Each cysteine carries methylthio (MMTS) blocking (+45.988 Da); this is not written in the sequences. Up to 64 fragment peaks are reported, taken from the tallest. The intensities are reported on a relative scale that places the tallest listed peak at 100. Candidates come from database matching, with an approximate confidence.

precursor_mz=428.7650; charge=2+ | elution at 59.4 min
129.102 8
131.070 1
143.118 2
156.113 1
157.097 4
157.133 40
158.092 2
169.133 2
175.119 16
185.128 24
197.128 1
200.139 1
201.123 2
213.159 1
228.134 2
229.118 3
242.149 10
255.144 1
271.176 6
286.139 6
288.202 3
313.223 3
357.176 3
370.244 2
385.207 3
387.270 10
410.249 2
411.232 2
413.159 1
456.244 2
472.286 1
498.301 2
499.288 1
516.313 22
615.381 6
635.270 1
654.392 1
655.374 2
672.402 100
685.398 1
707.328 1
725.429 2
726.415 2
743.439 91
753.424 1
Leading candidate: IAGVEVLR - 0.99
Modifications: none | Theoretical neutral mass: 855.5178 Da | Matched intensity: 94% | Protein: Uncharacterized protein (AXG93_1409s1230, A0A176WKT2) | Species: Marchantia polymorpha | Order not fixed by the main ion series: none
Annotated peaks:
m/z 175.12: y1 +R
m/z 288.20: y2 +L
m/z 387.27: y3 +V
m/z 516.31: y4 +E
m/z 615.38: y5 +V
m/z 672.40: y6 +G
m/z 743.44: y7 +A
m/z 185.13: b2 +IA
m/z 242.15: b3 +G
m/z 158.09: y1-NH3
m/z 271.18: y2-NH3
m/z 370.24: y3-NH3
m/z 498.30: y4-H2O
m/z 499.29: y4-NH3
m/z 654.39: y6-H2O
m/z 655.37: y6-NH3
m/z 725.43: y7-H2O
m/z 726.42: y7-NH3
m/z 157.13: a2
m/z 129.10: int. GV-CO
m/z 157.10: int. GV
m/z 201.12: int. VE-CO
m/z 213.16: int. VL
m/z 228.13: int. AGV
m/z 229.12: int. VE
m/z 286.14: int. GVE
m/z 357.18: int. AGVE
m/z 385.21: int. GVEV

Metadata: The sample was prepared from Marchantia polymorpha. Protein cleavage by trypsin. Instrument: Orbitrap Exploris 480 (fragmentation by HCD).